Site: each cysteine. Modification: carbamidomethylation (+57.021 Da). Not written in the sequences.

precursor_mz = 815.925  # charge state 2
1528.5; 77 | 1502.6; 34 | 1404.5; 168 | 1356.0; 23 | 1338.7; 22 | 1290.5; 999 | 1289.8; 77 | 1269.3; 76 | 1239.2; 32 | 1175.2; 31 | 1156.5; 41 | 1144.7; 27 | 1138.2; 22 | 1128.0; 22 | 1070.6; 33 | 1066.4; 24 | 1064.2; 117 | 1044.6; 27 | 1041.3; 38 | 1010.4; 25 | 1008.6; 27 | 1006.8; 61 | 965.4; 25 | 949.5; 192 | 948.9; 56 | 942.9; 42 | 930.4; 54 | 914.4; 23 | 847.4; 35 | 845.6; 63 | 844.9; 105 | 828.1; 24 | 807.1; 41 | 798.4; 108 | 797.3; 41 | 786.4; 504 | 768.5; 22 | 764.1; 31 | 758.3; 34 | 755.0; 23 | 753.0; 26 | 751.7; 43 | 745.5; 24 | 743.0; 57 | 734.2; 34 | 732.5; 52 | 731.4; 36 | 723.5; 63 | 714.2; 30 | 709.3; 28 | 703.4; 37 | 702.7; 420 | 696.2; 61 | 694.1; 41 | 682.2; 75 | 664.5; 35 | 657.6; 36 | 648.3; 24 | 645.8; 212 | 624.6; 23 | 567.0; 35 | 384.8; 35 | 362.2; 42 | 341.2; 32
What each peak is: 362.2 -> y3 +SQK, 786.4 -> y7, 949.5 -> y8 +Y, 1064.2 -> y9 +D, 1290.5 -> y11 +PE, 645.8 -> y11++, 1404.5 -> y12 +N, 702.7 -> y12++, 341.2 -> b3 +ILN, 682.2 -> b6 +PED, 844.9 -> b7 +Y, 1041.3 -> b9 +PV, 1156.5 -> b10 +D
Putative peptide: ILNPEDYPVDLSQK (confidence 99%)
Chemical formula: C73H115N17O25; Monoisotopic mass: 1629.8250 Da; Bonds covered: 8 of 13; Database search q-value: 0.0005; Taxon: Trichococcus patagoniensis; Neutral mass: 1629.835 Da

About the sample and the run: The sample derives from Trichococcus patagoniensis. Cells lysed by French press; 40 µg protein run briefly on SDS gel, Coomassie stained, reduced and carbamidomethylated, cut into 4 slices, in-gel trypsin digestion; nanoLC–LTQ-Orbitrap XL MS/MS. Recorded for this sample: strain: DSM 18806T; material: cells; treatment: growth at 30 °C; extract: French press lysate, in-gel tryptic digest; fraction: gel slice b. The sample was digested using trypsin. Fragmentation method: CID. Fragment masses are of low resolution, good to about 0.5 m/z.